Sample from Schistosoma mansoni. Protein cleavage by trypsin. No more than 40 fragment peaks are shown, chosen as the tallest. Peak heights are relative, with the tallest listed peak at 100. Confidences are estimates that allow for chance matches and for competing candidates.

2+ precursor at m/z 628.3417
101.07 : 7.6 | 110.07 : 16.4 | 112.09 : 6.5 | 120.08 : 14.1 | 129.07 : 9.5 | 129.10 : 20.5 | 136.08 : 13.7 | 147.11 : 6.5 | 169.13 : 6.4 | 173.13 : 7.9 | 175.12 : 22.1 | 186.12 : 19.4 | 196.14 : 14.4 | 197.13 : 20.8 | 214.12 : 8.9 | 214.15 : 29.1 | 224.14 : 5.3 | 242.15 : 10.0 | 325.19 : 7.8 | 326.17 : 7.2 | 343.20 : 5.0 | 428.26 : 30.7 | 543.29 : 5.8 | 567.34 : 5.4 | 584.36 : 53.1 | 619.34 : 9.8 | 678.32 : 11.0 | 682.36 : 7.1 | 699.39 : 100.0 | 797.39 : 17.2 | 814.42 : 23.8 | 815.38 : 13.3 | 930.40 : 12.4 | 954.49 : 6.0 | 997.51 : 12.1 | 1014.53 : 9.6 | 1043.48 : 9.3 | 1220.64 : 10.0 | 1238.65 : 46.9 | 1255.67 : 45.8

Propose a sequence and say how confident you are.
1) QITVN(deam)DRPVGR (0.99)

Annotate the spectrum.
a1	101.07
immonium R-NH3	112.09
internal PV-CO	169.13
y1	175.12
internal PV	197.13
a2	214.15
b2-H2O	224.14
b2	242.15
b3-H2O	325.19
b3-NH3	326.17
b3	343.20
y4	428.26
y5-NH3	567.34
y5	584.36
p-H2O^2	619.34
y6-NH3	682.36
y6	699.39
y7-NH3	797.39
y7	814.42
y9-NH3	997.51
y9	1014.53
p	1255.67

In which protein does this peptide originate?
Thioredoxin peroxidase (G4VHU6), residues 136 to 146 (shared; other genes: 1).

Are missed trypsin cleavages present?
No missed sites.

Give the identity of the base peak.
It is y6 at m/z 699.39: the last 6 residues (DRPVGR), charge 1+.